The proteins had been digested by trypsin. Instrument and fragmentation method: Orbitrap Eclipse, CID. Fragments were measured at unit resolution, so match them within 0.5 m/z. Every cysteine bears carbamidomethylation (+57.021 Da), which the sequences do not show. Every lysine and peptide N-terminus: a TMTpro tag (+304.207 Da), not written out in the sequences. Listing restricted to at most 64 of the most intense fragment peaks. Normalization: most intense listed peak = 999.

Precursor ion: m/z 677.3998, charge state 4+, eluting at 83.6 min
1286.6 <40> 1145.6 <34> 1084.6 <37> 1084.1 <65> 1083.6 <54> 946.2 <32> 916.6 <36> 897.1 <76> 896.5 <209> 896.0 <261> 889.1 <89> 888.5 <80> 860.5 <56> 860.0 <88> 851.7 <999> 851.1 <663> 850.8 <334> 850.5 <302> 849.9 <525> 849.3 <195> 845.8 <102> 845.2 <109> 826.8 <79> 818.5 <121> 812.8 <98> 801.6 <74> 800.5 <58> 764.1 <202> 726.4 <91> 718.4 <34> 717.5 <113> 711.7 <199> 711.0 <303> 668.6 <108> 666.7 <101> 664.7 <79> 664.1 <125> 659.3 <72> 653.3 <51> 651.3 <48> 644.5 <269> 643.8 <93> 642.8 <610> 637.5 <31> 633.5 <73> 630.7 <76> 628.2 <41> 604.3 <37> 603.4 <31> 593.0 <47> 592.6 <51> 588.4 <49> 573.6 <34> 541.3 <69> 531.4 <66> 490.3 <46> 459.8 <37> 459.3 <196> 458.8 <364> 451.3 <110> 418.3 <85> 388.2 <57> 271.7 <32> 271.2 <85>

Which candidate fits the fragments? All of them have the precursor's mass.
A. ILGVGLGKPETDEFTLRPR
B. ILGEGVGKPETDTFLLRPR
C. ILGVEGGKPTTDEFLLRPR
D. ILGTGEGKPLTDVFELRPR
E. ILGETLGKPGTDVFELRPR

(E)

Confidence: almost certain, 99%
Ions assigned:
y12-H2O^2+: 851.1
y7^2+: 458.8
b8^2+: 711.0
b12^2+: 896.0
y18^3+: 764.1
y15^3+: 664.1
b5: 818.5
b4: 717.5
b18^3+: 845.2
b17^3+: 812.8
y17^3+: 726.4
y12^2+: 860.0
b1: 418.3
y4^2+: 271.2
y13^2+: 888.5
y4: 541.3
b2: 531.4
b15^2+: 1083.6
y5-NH3: 653.3
b3: 588.4
y11: 1286.6
y7: 916.6
b4 M+1: 718.4